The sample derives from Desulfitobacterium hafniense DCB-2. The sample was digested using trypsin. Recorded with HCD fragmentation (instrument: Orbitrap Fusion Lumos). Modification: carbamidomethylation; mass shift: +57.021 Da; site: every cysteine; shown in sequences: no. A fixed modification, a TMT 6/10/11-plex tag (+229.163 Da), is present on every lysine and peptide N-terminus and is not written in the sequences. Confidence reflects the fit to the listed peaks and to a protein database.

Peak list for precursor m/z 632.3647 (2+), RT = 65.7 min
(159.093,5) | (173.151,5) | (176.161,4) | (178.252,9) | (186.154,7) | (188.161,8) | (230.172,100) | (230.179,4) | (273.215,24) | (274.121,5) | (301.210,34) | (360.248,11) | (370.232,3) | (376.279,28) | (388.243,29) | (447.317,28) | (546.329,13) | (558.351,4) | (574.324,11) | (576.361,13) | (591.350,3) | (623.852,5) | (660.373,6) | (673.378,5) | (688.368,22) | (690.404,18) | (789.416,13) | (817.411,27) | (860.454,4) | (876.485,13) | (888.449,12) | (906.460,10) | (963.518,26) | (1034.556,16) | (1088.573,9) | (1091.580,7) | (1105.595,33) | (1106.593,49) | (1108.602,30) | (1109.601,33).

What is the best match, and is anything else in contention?
ASWNEAK
Probability correct: 99%
Runners-up: none in contention

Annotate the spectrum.
  159.093 immonium W
  230.172 cleaved tag
  273.215 a1
  274.121 internal SW
  301.210 b1
  360.248 a2
  370.232 b2-18
  376.279 y1
  388.243 b2
  447.317 y2
  546.329 a3
  558.351 y3-18
  574.324 b3
  576.361 y3
  623.852 p-17(2+)
  660.373 a4
  673.378 y4-17
  688.368 b4
  690.404 y4
  789.416 a5
  817.411 b5
  860.454 a6
  876.485 y5
  888.449 b6
  963.518 y6